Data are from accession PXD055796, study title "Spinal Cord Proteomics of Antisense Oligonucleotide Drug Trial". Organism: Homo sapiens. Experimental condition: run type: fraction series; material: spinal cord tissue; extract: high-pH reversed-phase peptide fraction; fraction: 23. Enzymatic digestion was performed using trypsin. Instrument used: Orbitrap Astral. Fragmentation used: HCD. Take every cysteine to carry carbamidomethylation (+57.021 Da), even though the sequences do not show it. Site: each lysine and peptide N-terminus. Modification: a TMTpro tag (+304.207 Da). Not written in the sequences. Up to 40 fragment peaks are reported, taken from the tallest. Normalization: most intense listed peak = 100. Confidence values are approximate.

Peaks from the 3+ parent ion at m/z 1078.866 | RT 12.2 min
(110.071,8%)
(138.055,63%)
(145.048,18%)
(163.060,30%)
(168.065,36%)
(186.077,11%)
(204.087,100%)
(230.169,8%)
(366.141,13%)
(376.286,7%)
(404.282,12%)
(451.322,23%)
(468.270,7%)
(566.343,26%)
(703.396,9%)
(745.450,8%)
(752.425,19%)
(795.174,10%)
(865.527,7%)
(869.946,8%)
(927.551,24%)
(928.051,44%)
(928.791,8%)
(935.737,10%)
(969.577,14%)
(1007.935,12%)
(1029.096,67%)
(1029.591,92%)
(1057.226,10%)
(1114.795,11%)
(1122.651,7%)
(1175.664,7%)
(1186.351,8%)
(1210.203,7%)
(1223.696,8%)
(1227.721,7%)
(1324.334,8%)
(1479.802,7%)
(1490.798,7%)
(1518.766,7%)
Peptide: VN(HexNAc2Hex6)LTLGSIWDK via the M+2 peak
Confidence: 90%
Also possible: n/a
Intensity explained: 72%; Backbone bonds with an ion: 7 of 10; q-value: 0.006; Neutral mass: 3233.576 Da (M+2 peak)
Explained peaks:
451.322,y(1)+
566.343,y(2)+
752.425,y(3)+
865.527,y(4)+
1122.651,y(7)+
1223.696,y(8)+
404.282,b(1)+
468.270,y(5)-NH3++
376.286,a(1)+
138.055,ox HexNAc fragment
168.065,ox HexNAc-2H2O
186.077,ox HexNAc-H2O
204.087,ox HexNAc
366.141,ox HexHexNAc
927.551,Y0++
1029.096,Y1++
928.051,Y0++ M+1
1029.591,Y1++ M+1